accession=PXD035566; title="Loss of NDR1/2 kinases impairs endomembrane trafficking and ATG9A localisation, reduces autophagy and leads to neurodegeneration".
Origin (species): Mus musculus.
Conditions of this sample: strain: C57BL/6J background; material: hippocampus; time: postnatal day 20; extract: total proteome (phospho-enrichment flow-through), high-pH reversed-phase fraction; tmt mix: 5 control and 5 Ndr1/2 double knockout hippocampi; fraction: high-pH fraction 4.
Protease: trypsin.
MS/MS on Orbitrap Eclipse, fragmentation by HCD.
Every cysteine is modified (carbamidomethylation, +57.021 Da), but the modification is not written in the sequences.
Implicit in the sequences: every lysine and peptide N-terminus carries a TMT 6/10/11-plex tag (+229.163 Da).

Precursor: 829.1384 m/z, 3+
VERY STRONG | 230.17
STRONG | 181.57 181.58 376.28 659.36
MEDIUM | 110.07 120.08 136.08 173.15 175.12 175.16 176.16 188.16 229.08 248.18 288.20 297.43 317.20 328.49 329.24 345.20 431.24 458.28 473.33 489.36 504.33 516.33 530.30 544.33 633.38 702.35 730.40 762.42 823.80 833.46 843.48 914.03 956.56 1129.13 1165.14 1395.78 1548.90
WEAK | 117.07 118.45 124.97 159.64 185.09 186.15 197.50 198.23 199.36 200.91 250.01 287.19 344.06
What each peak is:
y1 +K 376.28
y2 +Q 504.33
y3 +E 633.38
y4 +E 762.42
y5 +A 833.46
y14 2+ 914.03
b1 +S 317.20
b2 +N 431.24
b3 +I 544.33
b4 +D 659.36
b5 +A 730.40
b6 +L 843.48
b7 +L 956.56
a3 516.33
cleaved tag 230.17
Likeliest peptide: SNIDALLGRLEQIAEEQK [0.99]
Modifications: only the fixed ones
Mass error: -0.8 ppm
Bond coverage: 12 of 17
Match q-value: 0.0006
Source protein: RNA-binding protein Raly (Raly, Q64012)
Species: Mus musculus
Residues the ladder does not order: G8-I13